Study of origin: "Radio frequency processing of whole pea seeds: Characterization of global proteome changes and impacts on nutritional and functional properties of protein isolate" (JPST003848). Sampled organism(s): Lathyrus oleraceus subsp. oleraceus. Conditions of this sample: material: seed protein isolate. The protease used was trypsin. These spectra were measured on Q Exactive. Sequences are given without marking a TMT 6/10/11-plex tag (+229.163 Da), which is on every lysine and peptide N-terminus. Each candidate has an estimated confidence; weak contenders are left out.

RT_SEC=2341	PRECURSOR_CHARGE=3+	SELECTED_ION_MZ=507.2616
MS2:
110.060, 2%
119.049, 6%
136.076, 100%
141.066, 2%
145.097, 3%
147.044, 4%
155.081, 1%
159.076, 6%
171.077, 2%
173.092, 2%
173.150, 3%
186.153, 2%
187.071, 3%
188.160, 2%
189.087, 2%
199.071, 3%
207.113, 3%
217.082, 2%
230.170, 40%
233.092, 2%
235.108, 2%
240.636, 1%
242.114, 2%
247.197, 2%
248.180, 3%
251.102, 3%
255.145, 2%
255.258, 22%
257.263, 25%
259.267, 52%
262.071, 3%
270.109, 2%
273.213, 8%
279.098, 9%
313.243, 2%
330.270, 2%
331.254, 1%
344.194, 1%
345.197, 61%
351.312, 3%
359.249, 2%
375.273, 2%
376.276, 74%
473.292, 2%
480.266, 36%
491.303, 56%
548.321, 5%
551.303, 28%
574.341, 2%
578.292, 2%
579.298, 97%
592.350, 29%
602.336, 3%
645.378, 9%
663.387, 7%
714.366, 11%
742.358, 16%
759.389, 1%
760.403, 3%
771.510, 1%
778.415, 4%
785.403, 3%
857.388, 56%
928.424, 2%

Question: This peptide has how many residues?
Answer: 9 residues.

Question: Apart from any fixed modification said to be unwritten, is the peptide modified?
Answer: No.

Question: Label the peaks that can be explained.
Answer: imm. Y 136.076; b3 579.298; y1 376.276; b1 345.197; y2 491.303; b5 857.388; whole tag 230.170; a2 480.266; y3 592.350; a3 551.303; b4 742.358; a4 714.366; int(YD) 279.098; y4-H2O 645.378; y4 663.387; int(DA-CO) 159.076; y5 778.415; y5-H2O 760.403; int(TD-H2O) 199.071; int(AT-CO) 145.097; int(DA) 187.071; int(YA-CO) 207.113; int(YD-CO) 251.102; y3-H2O 574.341; y2-H2O 473.292; int(AT) 173.092; int(TD-CO) 189.087; int(TD) 217.082; b6 928.424; y1-NH3 359.249; int(YA) 235.108; int(AT-H2O) 155.081

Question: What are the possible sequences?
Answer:
#1 DYAYDATDK | 99%

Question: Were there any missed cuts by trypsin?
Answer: Zero missed sites.